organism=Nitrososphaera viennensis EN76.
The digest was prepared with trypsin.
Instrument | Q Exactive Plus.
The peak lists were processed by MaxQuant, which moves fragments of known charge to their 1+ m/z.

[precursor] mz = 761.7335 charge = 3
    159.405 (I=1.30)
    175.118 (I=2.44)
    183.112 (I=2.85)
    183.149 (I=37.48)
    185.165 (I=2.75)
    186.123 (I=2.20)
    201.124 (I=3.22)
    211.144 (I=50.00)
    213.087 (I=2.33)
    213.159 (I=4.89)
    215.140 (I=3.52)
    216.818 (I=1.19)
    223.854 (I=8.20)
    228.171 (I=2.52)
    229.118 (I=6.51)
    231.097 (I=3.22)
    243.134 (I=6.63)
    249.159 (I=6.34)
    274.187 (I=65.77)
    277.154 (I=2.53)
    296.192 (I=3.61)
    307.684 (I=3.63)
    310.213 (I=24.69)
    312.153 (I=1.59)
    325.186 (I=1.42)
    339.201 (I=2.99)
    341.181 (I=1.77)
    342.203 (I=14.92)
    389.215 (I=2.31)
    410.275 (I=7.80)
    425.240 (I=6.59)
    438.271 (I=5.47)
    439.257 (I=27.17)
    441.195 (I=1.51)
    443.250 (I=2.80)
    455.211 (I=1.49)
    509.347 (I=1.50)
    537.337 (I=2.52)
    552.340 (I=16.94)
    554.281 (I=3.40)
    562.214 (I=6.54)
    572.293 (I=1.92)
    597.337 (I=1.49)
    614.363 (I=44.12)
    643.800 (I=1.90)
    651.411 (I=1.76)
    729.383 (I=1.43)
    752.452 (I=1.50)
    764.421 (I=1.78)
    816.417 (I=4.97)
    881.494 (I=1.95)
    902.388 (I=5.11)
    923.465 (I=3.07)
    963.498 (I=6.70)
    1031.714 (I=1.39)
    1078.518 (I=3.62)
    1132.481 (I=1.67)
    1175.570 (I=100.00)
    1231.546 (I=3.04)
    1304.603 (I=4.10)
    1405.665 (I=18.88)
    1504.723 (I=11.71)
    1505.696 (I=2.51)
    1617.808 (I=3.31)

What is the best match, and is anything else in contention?
AGVPLVEIVTEPDFSDPKDVR
Reliability: 99%

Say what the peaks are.
y1 175.118, internal VT-H2O 183.112, internal PL-CO 183.149, internal LV-CO 185.165, internal VT 201.124, internal PL 211.144, internal PD 213.087, internal LV 213.159, internal EI-CO 215.140, internal VE 229.118, internal TE 231.097, internal EI 243.134, y2 274.187, y5 2+ 307.684, internal VPL 310.213, b4 325.186, internal DPK 341.181, internal LVE 342.203, y3 389.215, a5 410.275, b5 438.271, internal PLVE 439.257, internal EIVT 443.250, a6 509.347, b6 537.337, internal PLVEI 552.340, internal PDFSD 562.214, y5-NH3 597.337, y5 614.363, y11-H2O 2+ 643.800, internal PLVEIV 651.411, y6 729.383, y7 816.417, y16 2+ 923.465, y8 963.498, y9 1078.518, y10 1175.570, y11 1304.603, y12 1405.665, y13 1504.723, y14 1617.808

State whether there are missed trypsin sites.
No cut occurred after K18, so the count is 1.